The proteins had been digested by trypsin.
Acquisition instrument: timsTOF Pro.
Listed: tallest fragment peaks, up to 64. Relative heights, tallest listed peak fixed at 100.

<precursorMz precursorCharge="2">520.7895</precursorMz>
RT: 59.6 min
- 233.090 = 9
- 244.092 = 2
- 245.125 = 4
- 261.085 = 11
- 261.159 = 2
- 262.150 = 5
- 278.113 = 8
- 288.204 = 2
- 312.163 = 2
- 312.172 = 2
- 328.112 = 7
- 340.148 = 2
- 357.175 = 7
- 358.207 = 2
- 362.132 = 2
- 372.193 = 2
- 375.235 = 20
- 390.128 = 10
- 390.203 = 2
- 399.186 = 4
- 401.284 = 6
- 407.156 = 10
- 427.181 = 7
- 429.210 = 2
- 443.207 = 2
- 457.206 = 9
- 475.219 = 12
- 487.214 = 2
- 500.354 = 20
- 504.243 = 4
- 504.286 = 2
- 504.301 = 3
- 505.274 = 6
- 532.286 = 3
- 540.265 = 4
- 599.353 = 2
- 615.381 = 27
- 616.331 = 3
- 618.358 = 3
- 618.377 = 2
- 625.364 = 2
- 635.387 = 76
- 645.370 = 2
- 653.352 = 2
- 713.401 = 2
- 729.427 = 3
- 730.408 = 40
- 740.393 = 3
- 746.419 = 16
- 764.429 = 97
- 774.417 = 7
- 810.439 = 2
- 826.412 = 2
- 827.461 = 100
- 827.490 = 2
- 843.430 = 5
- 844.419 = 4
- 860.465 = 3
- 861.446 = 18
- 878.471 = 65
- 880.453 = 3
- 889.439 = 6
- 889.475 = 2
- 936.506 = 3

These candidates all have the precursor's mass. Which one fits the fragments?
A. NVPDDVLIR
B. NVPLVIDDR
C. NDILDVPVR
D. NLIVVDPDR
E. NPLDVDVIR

NVPDDVLIR, option A.

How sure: high, 99%
Ion assignments:
mz,ion
288.204,y2
401.284,y3
500.354,y4
615.381,y5
730.408,y6
827.461,y7
810.439,y7-NH3
328.112,int PDD
427.181,int VPDD
540.265,int PDDVL
653.352,int PDDVLI
Likely co-fragmented peptide: YNELFISR [z=2] - y2 262.150, b2 278.113, y3 375.235, b3 407.156, y5 635.387, y6 764.429, y7 878.471